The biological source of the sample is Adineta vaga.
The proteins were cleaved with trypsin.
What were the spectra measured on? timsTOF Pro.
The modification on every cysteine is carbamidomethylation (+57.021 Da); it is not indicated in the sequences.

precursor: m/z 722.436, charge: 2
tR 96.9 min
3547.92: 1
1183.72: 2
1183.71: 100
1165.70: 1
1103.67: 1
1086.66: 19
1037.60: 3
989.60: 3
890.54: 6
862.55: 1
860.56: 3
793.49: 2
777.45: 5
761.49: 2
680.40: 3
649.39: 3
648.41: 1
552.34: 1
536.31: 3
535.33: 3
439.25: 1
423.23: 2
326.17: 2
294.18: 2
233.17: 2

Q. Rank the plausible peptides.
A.
* FLPPEVLLQIFK | 99%

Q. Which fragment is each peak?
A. a2+ = 233.17; y2+ = 294.18; int(PEV) = 326.17; int(PPEV) = 423.23; int(PEVL) = 439.25; y4+ = 535.33; int(PPEVL) = 536.31; y5+ = 648.41; int(PPEVLL) = 649.39; int(PEVLLQ) = 680.40; y6+ = 761.49; y7+ = 860.56; y8+ = 989.60; b9+ = 1037.60; y9+ = 1086.66; y10-H2O+ = 1165.70; y10+ = 1183.71

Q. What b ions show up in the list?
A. b9.

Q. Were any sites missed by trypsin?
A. Missed cleavages: none.